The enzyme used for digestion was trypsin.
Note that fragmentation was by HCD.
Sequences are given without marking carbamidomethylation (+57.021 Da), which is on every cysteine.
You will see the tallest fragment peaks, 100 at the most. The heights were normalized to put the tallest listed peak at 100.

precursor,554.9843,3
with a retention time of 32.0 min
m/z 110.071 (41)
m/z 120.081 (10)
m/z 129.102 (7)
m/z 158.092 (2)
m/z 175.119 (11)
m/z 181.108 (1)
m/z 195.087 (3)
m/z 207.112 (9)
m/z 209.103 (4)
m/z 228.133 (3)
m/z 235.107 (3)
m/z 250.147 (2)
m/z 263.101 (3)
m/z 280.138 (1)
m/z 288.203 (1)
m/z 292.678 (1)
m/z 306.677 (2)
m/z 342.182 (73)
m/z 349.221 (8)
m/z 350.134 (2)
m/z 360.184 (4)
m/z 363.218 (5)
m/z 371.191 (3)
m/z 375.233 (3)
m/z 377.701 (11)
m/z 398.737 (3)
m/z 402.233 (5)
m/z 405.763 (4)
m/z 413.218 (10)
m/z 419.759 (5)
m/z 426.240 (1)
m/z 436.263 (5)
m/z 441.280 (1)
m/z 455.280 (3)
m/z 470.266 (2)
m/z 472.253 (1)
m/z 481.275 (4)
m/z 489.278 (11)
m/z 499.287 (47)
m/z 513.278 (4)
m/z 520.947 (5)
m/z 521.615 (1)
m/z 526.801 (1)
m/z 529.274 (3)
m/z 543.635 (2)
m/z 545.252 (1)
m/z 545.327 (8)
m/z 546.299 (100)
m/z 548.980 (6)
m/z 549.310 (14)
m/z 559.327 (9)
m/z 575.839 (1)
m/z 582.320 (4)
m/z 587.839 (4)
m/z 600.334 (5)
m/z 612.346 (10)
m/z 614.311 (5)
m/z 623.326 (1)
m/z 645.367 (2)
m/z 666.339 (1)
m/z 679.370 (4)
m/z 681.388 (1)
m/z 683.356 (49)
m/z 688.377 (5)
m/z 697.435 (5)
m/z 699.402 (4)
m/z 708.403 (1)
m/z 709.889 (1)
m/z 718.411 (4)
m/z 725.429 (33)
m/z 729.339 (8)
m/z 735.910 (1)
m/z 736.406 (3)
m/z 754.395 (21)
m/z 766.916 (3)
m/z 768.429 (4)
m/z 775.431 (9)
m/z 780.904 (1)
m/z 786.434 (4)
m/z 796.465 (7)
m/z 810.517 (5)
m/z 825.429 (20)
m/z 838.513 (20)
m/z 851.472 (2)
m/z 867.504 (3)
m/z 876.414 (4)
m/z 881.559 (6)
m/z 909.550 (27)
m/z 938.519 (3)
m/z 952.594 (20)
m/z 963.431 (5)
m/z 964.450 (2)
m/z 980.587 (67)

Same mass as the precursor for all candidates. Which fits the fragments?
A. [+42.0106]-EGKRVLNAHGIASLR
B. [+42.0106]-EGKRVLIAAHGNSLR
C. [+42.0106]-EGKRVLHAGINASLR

Answer: B
b and y ions that find a matching peak: 11 for A, 26 for B and 11 for C.

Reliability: 99%
Ions assigned:
ion	m/z
y1	175.12
y2	288.20
y3	375.23
y4	489.28
y5	546.30
y6	683.36
y6^2	342.18
y7	754.40
y7^2	377.70
y8	825.43
y8^2	413.22
y9	938.52
y11^2	575.84
y12^3	436.26
b4	513.28
b5	612.35
b5^2	306.68
b6	725.43
b6^2	363.22
b7	838.51
b7^2	419.76
b8	909.55
b8^2	455.28
b9	980.59
b10^2	559.33
b11^2	587.84
b13^2	688.38
y1-NH3	158.09
y4-NH3	472.25
y5-NH3	529.27
b6-NH3	708.40
b13-H2O^2	679.37
b14-H2O^2	735.91
b14-NH3^2	736.41
a6	697.44
a7	810.52
a8	881.56
a9	952.59
parent-H2O^3	548.98
parent-NH3^3	549.31
internal-AH-CO	181.11
internal-HG	195.09
internal-AH	209.10
internal-AAH	280.14
imm(H)	110.07